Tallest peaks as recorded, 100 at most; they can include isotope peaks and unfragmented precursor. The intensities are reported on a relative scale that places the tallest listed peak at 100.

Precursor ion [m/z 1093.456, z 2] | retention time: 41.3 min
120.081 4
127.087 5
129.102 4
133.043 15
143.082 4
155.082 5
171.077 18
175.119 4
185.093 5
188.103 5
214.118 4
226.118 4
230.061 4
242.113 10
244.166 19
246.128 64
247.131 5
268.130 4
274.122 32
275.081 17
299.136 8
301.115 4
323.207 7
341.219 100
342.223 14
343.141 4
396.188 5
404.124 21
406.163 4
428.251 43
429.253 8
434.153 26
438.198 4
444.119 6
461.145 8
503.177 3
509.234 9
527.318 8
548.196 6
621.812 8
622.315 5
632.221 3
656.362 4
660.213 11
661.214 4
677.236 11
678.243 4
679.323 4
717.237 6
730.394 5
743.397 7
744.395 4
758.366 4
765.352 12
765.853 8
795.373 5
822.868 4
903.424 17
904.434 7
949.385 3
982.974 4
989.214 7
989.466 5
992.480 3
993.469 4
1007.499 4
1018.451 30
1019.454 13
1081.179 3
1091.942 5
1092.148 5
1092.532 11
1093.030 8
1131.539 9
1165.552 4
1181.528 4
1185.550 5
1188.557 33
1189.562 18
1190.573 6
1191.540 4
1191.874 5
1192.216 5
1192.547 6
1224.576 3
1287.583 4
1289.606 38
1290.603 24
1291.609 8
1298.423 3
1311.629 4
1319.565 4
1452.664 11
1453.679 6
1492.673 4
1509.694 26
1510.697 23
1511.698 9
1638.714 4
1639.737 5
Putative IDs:
#1 C[Carbamidomethyl]IC[Carbamidomethyl]NEGYTGIDC[Carbamidomethyl]SEVSPPK - strong, 90%
Molecular formula: C89H140N24O34S3
Monoisotopic mass: 2184.9126 Da
Explained intensity: 71%
Bond coverage: 16 of 18
From protein: Tenascin (Tnc, Q80YX1)
Location: 609-627
Neutral mass: 2184.897 Da
Order not fixed by the main ion series: C1-I2, P18-K19
Annotated peaks:
129.102: y1-H2O
133.043: a1
185.093: internal SP
244.166: y2
246.128: a2
247.131: a2 13C
274.122: b2
275.081: internal C[Carbamidomethyl]N
301.115: internal NEG
323.207: y3-H2O
341.219: y3
342.223: y3 13C
404.124: internal C[Carbamidomethyl]NE
428.251: y4
429.253: y4 13C
434.153: b3
461.145: internal C[Carbamidomethyl]NEG
527.318: y5
548.196: b4
656.362: y6
660.213: b5-NH3
661.214: b5-NH3 13C
677.236: b5
678.243: b5 13C
717.237: b6-NH3
743.397: y7
744.395: y7 13C
903.424: y8
904.434: y8 13C
1018.451: y9
1019.454: y9 13C
1131.539: y10
1188.557: y11
1189.562: y11 13C
1190.573: y11 13C2
1289.606: y12
1290.603: y12 13C
1291.609: y12 13C2
1452.664: y13
1453.679: y13 13C
1492.673: y14-NH3
1509.694: y14
1510.697: y14 13C
1511.698: y14 13C2

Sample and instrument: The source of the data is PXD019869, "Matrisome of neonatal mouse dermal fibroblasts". Organism(s): Mus musculus. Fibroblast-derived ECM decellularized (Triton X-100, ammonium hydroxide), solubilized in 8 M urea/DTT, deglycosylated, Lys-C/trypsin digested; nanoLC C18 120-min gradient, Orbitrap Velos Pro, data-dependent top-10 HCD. Experimental condition: material: extracellular matrix deposited by neonatal dermal fibroblasts; genotype: wild type; extract: decellularized matrix, urea solubilized, deglycosylated, Lys-C/trypsin digest. Digestion enzyme: trypsin. Recorded on LTQ Orbitrap Velos.